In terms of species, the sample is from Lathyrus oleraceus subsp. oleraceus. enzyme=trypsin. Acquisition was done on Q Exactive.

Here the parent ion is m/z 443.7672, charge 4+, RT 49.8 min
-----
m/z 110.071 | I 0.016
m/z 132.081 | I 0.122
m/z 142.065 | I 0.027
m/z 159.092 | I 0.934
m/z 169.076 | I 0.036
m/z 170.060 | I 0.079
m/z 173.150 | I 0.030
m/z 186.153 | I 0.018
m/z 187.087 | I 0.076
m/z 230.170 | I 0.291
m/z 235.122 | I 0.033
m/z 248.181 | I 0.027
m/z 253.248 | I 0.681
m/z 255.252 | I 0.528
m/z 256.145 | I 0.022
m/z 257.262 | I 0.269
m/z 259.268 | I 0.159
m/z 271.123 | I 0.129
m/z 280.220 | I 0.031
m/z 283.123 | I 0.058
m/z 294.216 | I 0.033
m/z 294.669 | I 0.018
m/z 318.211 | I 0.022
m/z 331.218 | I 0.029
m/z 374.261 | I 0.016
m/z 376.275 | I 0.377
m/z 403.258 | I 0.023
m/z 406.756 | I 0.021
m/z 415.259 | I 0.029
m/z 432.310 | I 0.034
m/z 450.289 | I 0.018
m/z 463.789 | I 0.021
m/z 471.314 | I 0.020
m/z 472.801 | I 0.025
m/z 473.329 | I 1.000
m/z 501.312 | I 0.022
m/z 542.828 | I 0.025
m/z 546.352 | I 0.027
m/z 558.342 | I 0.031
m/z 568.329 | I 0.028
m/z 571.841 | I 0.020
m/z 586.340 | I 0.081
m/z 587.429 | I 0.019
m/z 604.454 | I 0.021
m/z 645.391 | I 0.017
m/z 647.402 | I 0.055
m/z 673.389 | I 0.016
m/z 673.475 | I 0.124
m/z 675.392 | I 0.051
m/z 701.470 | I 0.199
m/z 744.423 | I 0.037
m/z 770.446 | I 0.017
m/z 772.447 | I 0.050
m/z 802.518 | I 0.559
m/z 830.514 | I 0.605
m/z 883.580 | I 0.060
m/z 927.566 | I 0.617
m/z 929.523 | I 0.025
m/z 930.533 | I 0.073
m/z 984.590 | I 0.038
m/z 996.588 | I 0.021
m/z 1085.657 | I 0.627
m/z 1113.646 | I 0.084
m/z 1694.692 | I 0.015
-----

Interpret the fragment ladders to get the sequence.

The precursor, m/z 443.7672 with charge state 4+, has neutral mass 1771.040 Da.

b ladder, starting at 1.007 for a proton, read from the N-terminus:
b1 587.429: +586.422 = K(+229.16) with the terminal +229.16
b2 701.470: +114.041 = N
b3 830.514: +129.044 = E
b4 927.566: +97.052 = P
b5 1113.646: +186.080 = W
Beyond the last b ion, up to the whole peptide (MH+, less water): 640.39 = unidentified residues

Together the steps give (+229.16)-K(+229.16)NEPW[640.39 Da], with each open stretch written as its mass.

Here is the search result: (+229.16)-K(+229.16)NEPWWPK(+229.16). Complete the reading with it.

640.39 Da is WPK(+229.16), whose residues add up to 640.390.
Whole peptide: calculated 1771.039 Da, measured 1771.040.

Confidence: 99%
Fragment ions: 159.092 is Imm-W; 230.170 is whole tag; 294.216 is b1^2+; 376.275 is y1; 406.756 is b3-H2O^2+; 473.329 is y2; 587.429 is b1; 673.475 is a2; 701.470 is b2; 802.518 is a3; 830.514 is b3; 927.566 is b4; 1085.657 is a5; 1113.646 is b5